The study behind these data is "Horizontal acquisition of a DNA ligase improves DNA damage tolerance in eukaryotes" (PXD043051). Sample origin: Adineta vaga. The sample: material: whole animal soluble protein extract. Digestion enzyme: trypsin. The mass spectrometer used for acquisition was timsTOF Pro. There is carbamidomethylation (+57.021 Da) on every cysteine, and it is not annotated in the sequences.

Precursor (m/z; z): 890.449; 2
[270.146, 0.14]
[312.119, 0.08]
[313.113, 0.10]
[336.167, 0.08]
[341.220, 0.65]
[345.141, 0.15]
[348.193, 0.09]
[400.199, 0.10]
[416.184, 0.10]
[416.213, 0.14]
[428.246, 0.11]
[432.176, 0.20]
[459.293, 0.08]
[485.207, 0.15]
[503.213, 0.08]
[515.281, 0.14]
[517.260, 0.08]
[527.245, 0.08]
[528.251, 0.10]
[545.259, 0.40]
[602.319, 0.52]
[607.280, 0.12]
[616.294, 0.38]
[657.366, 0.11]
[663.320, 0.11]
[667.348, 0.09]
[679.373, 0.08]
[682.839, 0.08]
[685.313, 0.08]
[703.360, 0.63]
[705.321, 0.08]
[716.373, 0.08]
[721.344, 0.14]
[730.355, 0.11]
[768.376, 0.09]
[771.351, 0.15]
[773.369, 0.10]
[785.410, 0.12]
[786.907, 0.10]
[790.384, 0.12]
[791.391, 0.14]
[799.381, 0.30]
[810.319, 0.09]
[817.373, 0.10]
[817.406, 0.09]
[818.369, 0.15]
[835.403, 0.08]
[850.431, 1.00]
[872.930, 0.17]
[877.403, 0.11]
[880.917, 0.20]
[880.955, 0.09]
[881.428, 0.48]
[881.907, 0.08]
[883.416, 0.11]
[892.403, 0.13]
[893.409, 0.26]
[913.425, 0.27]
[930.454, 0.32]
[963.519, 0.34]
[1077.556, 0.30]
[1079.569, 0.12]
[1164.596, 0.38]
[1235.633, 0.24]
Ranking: no confident match
Measured neutral mass: 1778.883 Da